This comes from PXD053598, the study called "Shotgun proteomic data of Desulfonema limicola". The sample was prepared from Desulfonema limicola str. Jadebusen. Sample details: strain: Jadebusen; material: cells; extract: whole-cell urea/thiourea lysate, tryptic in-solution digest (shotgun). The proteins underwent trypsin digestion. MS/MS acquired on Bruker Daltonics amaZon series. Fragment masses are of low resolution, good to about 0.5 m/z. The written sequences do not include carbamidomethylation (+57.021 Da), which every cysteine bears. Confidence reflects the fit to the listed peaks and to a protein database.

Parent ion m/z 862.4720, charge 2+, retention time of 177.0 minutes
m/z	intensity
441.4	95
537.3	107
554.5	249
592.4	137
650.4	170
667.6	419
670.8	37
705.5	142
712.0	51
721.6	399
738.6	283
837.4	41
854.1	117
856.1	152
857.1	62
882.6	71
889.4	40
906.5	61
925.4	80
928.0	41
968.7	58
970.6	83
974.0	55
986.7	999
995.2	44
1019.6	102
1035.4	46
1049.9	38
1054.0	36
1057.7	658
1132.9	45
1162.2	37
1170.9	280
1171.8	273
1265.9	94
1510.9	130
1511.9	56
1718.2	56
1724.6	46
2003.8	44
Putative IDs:
1. NVINIIAPAILGMDAAK - 0.99
Mods: none
Mass error: -23.6 ppm
Cleavages seen: 7 of 16
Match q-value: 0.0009
Observed mass: 1722.929 Da
Assigned peaks:
441.4	95	b(4)
537.3	107	b(5)-17
554.5	249	b(5)
592.4	137	y(6)
650.4	170	b(6)-17
667.6	419	b(6)
670.8	37	?
705.5	142	y(7)
712.0	51	?
721.6	399	b(7)-17
738.6	283	b(7)
837.4	41	?
854.1	117	?
856.1	152	?
857.1	62	?
882.6	71	?
889.4	40	?
906.5	61	?
925.4	80	?
928.0	41	?
968.7	58	y(10)-18
970.6	83	?
974.0	55	?
986.7	999	y(10)
995.2	44	?
1019.6	102	b(10)
1035.4	46	?
1049.9	38	?
1054.0	36	?
1057.7	658	y(11)
1132.9	45	b(11)
1162.2	37	?
1170.9	280	y(12)
1171.8	273	?
1265.9	94	y(13)-18
1510.9	130	y(15)
1511.9	56	y(15) iso1
1718.2	56	?
1724.6	46	?
2003.8	44	?